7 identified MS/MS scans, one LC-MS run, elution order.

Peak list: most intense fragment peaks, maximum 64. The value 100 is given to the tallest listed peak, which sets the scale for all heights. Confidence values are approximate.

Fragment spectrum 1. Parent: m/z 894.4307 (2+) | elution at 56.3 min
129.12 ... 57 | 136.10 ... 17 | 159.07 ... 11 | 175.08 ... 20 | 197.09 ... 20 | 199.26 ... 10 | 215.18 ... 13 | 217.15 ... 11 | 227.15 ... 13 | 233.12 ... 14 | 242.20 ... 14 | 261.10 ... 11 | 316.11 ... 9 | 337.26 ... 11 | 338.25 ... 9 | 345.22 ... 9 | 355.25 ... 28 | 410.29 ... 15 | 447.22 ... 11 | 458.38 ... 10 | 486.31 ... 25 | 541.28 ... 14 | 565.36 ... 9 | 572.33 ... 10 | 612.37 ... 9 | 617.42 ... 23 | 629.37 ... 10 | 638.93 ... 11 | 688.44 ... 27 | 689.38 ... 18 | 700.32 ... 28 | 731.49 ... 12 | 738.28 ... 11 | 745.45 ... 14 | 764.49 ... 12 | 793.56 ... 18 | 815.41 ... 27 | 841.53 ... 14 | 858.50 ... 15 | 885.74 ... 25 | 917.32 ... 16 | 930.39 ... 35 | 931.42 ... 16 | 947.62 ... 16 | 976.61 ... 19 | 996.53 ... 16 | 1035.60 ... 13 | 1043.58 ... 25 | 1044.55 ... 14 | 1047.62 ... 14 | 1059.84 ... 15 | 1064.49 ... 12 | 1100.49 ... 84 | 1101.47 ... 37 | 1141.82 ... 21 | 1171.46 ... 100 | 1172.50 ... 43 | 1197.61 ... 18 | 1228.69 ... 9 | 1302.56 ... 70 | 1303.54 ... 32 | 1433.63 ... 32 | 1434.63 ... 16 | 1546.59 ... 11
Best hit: KLLMMAGIDDCYTSAR (prob. 0.99)
Precursor mass error: +2.9 ppm
Peak identities: 136.10 (imm Y), 175.08 (y1), 242.20 (b2), 316.11 (y3-NH3), 337.26 (b3-H2O), 355.25 (b3), 458.38 (a4), 486.31 (b4), 617.42 (b5), 688.44 (b6), 700.32 (y6), 745.45 (b7), 815.41 (y7), 841.53 (b8-NH3), 858.50 (b8), 885.74 (p-H2O++), 930.39 (y8), 931.42 (y8 isotope), 1043.58 (y9), 1044.55 (y9 isotope), 1100.49 (y10), 1101.47 (y10 isotope), 1171.46 (y11), 1172.50 (y11 isotope), 1302.56 (y12), 1303.54 (y12 isotope), 1433.63 (y13), 1434.63 (y13 isotope), 1546.59 (y14)

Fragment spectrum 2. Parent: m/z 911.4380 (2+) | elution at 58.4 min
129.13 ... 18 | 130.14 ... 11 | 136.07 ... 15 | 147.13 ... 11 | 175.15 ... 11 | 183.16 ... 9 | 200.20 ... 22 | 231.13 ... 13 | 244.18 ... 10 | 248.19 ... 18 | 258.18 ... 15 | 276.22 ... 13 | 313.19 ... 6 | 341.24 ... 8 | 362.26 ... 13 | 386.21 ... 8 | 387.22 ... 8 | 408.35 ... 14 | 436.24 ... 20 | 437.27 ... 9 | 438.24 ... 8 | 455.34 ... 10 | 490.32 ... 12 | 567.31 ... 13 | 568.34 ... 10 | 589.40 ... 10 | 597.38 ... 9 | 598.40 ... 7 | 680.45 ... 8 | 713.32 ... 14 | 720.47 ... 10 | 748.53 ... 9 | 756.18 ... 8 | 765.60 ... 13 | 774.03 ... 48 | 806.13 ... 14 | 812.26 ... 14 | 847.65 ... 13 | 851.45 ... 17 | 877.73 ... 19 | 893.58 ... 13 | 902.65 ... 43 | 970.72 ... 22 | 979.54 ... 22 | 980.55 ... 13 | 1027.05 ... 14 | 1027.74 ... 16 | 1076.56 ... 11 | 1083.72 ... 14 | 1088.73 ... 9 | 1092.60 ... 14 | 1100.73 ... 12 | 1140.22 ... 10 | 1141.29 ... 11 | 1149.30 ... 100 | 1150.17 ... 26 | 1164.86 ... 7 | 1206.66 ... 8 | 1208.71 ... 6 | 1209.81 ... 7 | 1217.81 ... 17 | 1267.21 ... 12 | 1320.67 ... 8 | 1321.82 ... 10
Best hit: QFPENNLQMMVQSGAK (prob. 0.99)
Precursor mass error: +3.6 ppm
Peak identities: 129.13 (y1-H2O), 147.13 (y1), 200.20 (y2-H2O), 248.19 (a2), 258.18 (b2-H2O or y3-NH3), 276.22 (b2), 362.26 (y4), 490.32 (y5), 589.40 (y6), 713.32 (b6-NH3), 720.47 (y7), 774.03 (y14++), 847.65 (y15++), 851.45 (y8), 902.65 (p-H2O++), 979.54 (y9), 980.55 (y9 isotope), 1092.60 (y10), 1206.66 (y11), 1320.67 (y12)

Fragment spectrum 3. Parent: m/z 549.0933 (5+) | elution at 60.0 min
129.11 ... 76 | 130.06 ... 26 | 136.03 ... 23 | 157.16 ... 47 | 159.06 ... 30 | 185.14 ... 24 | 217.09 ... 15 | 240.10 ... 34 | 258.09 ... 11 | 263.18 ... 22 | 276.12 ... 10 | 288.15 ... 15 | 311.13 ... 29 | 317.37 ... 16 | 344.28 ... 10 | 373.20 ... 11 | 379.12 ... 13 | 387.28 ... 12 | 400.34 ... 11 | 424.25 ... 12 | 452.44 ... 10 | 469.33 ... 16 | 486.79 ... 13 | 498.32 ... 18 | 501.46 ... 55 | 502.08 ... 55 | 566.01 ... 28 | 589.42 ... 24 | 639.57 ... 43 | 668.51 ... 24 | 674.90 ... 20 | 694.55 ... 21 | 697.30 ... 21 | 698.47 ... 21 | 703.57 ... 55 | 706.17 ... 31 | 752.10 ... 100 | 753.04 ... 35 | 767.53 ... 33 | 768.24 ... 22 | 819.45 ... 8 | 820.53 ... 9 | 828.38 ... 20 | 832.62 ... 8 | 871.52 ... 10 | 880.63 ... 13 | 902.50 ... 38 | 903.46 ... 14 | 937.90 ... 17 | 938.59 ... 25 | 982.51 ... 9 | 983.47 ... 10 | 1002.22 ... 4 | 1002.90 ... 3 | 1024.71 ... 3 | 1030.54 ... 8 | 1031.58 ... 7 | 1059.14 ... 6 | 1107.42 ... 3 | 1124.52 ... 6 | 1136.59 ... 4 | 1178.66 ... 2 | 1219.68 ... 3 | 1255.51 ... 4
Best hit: EQAIALLKDQEPGAFIIRDSHSFR (prob. 0.99)
Precursor mass error: +0.2 ppm
Peak identities: 157.16 (y1-H2O), 240.10 (b2-H2O), 258.09 (b2), 311.13 (b3-H2O), 317.37 (y5++), 424.25 (b4-H2O), 469.33 (y12+++), 502.08 (y13+++), 566.01 (y9++), 639.57 (y10++), 674.90 (y11++), 694.55 (y12-H2O++), 697.30 (b13++), 703.57 (y12++), 706.17 (y18+++), 752.10 (y13++), 767.53 (y20+++), 871.52 (y15-H2O++ or y23+++), 880.63 (y15++), 937.90 (y16++), 982.51 (b9), 1002.22 (y17++)

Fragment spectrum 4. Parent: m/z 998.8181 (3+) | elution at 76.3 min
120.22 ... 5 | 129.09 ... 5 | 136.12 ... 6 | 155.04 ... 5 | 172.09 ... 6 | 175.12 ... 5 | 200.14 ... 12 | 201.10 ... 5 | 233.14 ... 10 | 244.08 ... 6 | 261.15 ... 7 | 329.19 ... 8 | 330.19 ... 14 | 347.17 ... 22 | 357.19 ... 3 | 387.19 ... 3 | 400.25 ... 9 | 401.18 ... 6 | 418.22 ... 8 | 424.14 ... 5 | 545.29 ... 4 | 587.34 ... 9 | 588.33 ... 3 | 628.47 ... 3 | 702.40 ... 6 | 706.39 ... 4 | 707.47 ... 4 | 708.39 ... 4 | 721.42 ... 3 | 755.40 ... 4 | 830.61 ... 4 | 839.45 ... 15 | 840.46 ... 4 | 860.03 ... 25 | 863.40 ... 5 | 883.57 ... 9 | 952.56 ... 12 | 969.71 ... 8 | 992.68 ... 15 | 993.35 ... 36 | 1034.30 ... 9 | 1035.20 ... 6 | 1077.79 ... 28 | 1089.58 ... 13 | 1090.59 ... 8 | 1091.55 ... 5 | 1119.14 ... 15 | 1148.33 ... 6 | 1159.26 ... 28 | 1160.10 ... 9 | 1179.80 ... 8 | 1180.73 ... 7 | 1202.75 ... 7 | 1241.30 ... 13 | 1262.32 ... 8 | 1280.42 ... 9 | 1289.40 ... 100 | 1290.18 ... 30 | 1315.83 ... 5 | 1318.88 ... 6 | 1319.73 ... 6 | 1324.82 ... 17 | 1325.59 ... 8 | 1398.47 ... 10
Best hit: QAFAPYYSEDYTENLLHLHDAEIVR (prob. 0.99)
Precursor mass error: +4.3 ppm
Peak identities: 120.22 (imm F), 136.12 (imm Y), 172.09 (a2), 175.12 (y1), 200.14 (b2), 329.19 (b3-H2O), 330.19 (b3-NH3), 347.17 (b3), 387.19 (y3), 400.25 (b4-H2O), 418.22 (b4), 545.29 (y9++), 587.34 (y5), 588.33 (y5 isotope), 702.40 (y6), 706.39 (y12-H2O++), 830.61 (y14++), 839.45 (y7), 860.03 (y21+++), 883.57 (y22+++), 952.56 (y8), 969.71 (y16++), 1034.30 (y17++), 1077.79 (y18++), 1089.58 (y9), 1090.59 (y9 isotope), 1159.26 (y19++), 1202.75 (y10), 1289.40 (y21++), 1315.83 (y11), 1324.82 (y22++), 1398.47 (y23++)

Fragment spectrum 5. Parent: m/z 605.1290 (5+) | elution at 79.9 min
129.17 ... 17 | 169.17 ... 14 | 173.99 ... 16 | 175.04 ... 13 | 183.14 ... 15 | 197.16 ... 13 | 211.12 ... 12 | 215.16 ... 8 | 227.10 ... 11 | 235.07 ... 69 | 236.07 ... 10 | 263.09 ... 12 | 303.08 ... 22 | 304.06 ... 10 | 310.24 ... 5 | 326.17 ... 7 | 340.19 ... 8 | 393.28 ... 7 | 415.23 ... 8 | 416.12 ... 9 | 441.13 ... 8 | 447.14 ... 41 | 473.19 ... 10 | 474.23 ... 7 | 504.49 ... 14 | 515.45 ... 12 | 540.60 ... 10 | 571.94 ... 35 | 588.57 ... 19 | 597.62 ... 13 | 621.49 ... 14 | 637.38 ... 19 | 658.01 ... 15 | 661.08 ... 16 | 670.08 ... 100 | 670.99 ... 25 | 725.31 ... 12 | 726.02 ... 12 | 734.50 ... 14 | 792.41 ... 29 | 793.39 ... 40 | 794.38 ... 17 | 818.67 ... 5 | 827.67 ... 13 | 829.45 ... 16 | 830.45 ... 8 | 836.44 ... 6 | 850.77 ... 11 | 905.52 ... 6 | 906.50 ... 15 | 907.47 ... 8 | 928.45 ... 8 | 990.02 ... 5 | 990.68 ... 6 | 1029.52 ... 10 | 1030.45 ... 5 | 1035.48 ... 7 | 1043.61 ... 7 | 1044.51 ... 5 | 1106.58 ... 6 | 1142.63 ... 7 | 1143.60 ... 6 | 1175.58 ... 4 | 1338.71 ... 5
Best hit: DFPLESIKLPEVSVEPVLTVHSENKSK (prob. 0.90)
Precursor mass error: +0.5 ppm
Peak identities: 129.17 (y1-H2O), 235.07 (a2), 263.09 (b2), 303.08 (y5++), 415.23 (y7++), 473.19 (b4), 515.45 (y9++), 571.94 (y10++), 621.49 (y11++), 670.08 (y12++), 734.50 (y13++), 818.67 (y15-H2O++), 827.67 (y15++), 829.45 (y7), 830.45 (y7 isotope), 850.77 (y23+++), 928.45 (y8), 990.02 (y18++), 1029.52 (y9), 1030.45 (y9 isotope), 1043.61 (b9), 1044.51 (b9 isotope), 1142.63 (y10), 1143.60 (y10 isotope), 1338.71 (y12)

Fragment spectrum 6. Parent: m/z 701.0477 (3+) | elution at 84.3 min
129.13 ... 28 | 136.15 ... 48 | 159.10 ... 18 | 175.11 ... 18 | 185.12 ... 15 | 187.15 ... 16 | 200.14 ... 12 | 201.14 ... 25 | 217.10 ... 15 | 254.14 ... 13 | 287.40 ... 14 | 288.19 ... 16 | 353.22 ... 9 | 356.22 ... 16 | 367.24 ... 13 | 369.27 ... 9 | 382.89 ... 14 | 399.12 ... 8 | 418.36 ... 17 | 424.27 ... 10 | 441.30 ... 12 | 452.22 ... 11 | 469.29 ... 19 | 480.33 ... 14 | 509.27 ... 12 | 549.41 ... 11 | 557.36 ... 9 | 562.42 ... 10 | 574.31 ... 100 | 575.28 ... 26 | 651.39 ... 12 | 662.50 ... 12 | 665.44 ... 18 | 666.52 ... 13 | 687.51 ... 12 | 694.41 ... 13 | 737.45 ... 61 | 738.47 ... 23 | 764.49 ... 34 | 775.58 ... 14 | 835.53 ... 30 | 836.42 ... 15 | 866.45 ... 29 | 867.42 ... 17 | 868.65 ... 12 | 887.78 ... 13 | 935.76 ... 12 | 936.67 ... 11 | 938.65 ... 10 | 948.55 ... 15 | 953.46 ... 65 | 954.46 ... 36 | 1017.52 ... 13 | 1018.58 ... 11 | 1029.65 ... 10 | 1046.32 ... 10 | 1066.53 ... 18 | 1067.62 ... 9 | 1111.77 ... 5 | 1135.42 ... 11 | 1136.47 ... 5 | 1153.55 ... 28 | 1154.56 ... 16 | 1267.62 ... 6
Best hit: LGGQLPVVAISLSEYPSSGAR (prob. 0.99)
Precursor mass error: -0.1 ppm
Peak identities: 136.15 (imm Y), 175.11 (y1), 200.14 (a3), 356.22 (b4), 369.27 (y7++), 441.30 (a5), 469.29 (b5), 574.31 (y6), 575.28 (y6 isotope), 665.44 (b7), 737.45 (y7), 738.47 (y7 isotope), 764.49 (b8 or b15++), 835.53 (b9), 836.42 (b9 isotope), 866.45 (y8), 867.42 (y8 isotope), 948.55 (b10), 953.46 (y9), 954.46 (y9 isotope), 1066.53 (y10), 1067.62 (y10 isotope), 1153.55 (y11), 1154.56 (y11 isotope)

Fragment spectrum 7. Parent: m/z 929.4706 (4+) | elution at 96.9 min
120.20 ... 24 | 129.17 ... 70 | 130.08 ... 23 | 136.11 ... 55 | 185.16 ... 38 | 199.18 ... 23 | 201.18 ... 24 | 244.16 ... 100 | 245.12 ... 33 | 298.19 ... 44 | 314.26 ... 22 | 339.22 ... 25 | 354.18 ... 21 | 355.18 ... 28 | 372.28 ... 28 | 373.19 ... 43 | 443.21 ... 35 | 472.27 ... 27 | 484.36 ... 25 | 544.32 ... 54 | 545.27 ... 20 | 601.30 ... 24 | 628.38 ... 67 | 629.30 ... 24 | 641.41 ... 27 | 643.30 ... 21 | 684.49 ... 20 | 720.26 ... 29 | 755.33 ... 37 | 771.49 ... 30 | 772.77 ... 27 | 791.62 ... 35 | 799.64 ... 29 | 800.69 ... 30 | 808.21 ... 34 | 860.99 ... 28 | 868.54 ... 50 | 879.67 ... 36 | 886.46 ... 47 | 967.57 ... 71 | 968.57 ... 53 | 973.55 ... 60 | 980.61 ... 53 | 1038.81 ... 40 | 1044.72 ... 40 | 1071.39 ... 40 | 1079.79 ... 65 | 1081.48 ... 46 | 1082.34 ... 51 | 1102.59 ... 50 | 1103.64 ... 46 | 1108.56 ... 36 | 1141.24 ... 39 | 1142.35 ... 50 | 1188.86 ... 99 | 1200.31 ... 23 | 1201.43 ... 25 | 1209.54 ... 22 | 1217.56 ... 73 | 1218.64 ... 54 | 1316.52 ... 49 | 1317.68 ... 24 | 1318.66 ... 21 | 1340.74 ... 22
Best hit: VKPDSEVLVIENGTAFPFQVEVVDESDNITAQPK (prob. 0.99)
Precursor mass error: -3.8 ppm
Peak identities: 120.20 (imm F), 129.17 (y1-H2O), 244.16 (y2), 354.18 (y3-H2O), 355.18 (y3-NH3), 372.28 (y3), 443.21 (y4), 484.36 (b9++), 544.32 (y5), 545.27 (y5 isotope), 755.33 (b7), 771.49 (y7), 868.54 (b8), 886.46 (y8), 967.57 (b9), 968.57 (b9 isotope), 973.55 (y9), 1082.34 (y19++), 1102.59 (y10), 1200.31 (b22++), 1209.54 (b11), 1217.56 (y11), 1218.64 (y11 isotope), 1316.52 (y12), 1317.68 (y12 isotope)

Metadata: Sample species: Mus musculus. The sample: strain: TX1072 female embryonic stem cell line or derived clone; material: embryonic stem cell nuclear extract; extract: anti-FLAG immunoprecipitation, on-bead digest. Peptides were produced with trypsin as the protease. Instrument: Orbitrap Fusion, HCD. Fragment tolerance: 0.5 m/z.